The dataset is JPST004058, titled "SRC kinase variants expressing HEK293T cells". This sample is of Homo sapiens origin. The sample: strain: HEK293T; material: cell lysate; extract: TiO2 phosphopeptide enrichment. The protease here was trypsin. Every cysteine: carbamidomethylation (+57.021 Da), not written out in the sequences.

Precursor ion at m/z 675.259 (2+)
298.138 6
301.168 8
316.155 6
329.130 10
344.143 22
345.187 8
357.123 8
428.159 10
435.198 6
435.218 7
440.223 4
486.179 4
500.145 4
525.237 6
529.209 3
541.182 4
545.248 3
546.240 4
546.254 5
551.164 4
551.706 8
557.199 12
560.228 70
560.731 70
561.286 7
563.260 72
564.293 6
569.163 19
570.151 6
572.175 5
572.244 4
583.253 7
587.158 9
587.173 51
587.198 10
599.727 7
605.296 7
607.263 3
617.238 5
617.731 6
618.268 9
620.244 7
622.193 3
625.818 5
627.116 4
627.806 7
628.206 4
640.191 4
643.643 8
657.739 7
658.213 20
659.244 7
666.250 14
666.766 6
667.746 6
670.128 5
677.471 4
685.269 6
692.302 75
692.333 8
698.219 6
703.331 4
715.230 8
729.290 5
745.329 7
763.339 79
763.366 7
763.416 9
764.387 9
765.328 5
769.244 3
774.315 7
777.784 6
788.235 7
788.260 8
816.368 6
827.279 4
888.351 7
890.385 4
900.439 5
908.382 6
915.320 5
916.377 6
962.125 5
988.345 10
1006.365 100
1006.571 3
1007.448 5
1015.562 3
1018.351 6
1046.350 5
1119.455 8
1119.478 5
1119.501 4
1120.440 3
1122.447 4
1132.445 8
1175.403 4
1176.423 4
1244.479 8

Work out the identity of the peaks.
y3 +MER at 435.198, y4 +Q at 563.260, y5 +E at 692.302, y6 +A at 763.339, y7 +Y(+79.97) at 1006.365, y8 +L at 1119.455, y8++ at 560.228, b3 +DDL at 344.143, b4 +Y(+79.97) at 587.173, b5 +A at 658.213, b7 +EQ at 915.320, b8 +M at 1046.350, b9 +E at 1175.403, y4-H2O at 545.248, y4-NH3 at 546.240, y6-H2O at 745.329, y7-H2O at 988.345, y8-NH3++ at 551.706, b4-H2O at 569.163, b5-H2O at 640.191, b6-H2O at 769.244, a3 at 316.155, a8 at 1018.351, parent-H2O++ at 666.250, internal LY(+79.97) at 357.123, internal LY(+79.97)A at 428.159, internal LY(+79.97)AE at 557.199, internal Y(+79.97)AEQ at 572.175, y8++ isotope at 560.731

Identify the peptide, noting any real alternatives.
DDLY(+79.97)AEQMER
Conf.: 0.99